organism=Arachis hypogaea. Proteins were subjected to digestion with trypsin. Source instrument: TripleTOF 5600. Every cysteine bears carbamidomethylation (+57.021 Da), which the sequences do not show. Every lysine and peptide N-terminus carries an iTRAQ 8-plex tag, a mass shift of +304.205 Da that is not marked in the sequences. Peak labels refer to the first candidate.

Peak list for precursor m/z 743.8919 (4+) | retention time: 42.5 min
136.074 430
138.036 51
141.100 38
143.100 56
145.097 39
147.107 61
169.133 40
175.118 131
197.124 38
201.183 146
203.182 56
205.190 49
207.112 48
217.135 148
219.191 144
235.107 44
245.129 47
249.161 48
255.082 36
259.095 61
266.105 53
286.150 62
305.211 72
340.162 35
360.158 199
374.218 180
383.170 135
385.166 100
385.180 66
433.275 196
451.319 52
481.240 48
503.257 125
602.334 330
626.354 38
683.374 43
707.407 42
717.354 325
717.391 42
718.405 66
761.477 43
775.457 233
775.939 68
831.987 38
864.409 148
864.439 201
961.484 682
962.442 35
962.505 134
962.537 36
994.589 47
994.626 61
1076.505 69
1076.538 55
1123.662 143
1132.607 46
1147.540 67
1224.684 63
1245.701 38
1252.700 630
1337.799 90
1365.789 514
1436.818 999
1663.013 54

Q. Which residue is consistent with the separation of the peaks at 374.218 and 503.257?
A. Measured gap 129.039 versus residue mass 129.043: a match to glutamate (E).

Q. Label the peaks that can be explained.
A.
175.118 y1 +R
374.218 y3 +AQ
503.257 y4 +E
602.334 y5 +V
717.354 y6 +D
864.409 y7 +F
961.484 y8 +P
481.240 y8^2+
1076.505 y9 +D
1147.540 y10 +A
433.275 b1 +Q
994.626 b3 +KE
1123.662 b4 +E
1252.700 b5 +E
1365.789 b6 +L
1436.818 b7 +A
775.457 b8^2+ +L
1663.013 b9 +L
831.987 b9^2+
286.150 y2-NH3
1337.799 a6
207.112 internal YA-CO
217.135 internal PF-CO
235.107 internal YA
245.129 internal PF
259.095 internal EE
360.158 internal DPF
136.074 Y immonium
305.211 tag ion

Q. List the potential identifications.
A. QKEEELALLYADPFDVEAQR (firm)

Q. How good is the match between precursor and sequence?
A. theoretical_mz=743.9011; error=-12.3 ppm.

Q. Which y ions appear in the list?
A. y1, y3, y4, y5, y6, y7, y8, y9 and y10.

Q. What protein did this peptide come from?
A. DNA damage-inducible protein 1 (Ahy_B01g051988, A0A445AN92), residues 155 to 174; the same sequence is also encoded elsewhere (other genes: 1).

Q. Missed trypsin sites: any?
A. Uncut after K2; total 1.